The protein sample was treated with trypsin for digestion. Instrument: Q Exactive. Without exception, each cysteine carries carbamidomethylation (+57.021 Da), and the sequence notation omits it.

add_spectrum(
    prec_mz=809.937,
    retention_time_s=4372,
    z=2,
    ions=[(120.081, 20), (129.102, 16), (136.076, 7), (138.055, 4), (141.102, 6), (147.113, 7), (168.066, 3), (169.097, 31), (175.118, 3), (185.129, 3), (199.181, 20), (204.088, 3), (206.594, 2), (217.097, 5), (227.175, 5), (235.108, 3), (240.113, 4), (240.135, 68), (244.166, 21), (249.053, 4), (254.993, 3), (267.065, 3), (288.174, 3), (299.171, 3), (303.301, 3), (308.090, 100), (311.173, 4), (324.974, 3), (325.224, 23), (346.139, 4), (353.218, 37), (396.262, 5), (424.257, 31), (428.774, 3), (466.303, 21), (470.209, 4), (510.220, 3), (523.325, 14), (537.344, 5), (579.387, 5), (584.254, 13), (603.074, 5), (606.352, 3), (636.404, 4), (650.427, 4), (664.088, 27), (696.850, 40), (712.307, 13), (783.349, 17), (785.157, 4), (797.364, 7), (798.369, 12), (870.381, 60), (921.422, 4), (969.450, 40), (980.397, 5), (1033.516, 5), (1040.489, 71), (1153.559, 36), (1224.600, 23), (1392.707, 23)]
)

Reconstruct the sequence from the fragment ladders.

Precursor at m/z 809.937 and 2+, hence neutral mass 1617.859 Da.

y series, read from the C-terminus, starting from water plus a proton (19.018):
y1 147.113: +128.095 = K
y3 470.209: +323.096 = a gap that may be C(+57.02) + Y (this step gives no order)
y4 584.254: +114.045 = N
y5 712.307: +128.053 = Q
y6 783.349: +71.042 = A
y7 870.381: +87.032 = S
y8 969.450: +99.069 = V
y9 1040.489: +71.039 = A
y10 1153.559: +113.070 = L/I
y11 1224.600: +71.041 = A
y13 1392.707: +168.107 = a gap that may be A + P (this step gives no order)
Spacing between the final y ion and MH+: 226.16 = tentatively L/I + L/I

b series from the N-terminal end, starting value H+ (1.007):
b2 227.175: +226.168 = tentatively L/I + L/I
b 466.303: +239.128 = a gap (residues unknown)
b 579.387: +113.084 = L/I
b 650.427: +71.040 = A

These steps get as far as <gap 226.168><gap 168.107>ALAVSAQN<gap 323.096>K, leaving the gaps open. L = Leu or Ile.

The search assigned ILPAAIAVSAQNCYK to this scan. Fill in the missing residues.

- IL: calculated 226.168, observed 226.168
- PA: calculated 168.090, observed 168.107
- C[Carbamidomethyl]Y: calculated 323.094, observed 323.096
Calculated mass 1617.855 Da; observed 1617.859 Da.

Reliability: 99%
Fragment ions:
mz,ion
1040.49,y9
240.14,internal-PAA
870.38,y7
696.85,y13++
969.45,y8
353.22,internal-LPAA
1153.56,y10
424.26,internal-PAAIA
169.10,internal-PA
1392.71,y13
1224.60,y11
466.30,b5
199.18,a2
783.35,y6
129.10,y1-H2O
523.33,internal-PAAIAV
584.25,y4
712.31,y5
147.11,y1
136.08,immonium Y
141.10,internal-PA-CO
579.39,b6
227.18,b2
650.43,b7
470.21,y3
185.13,internal-AI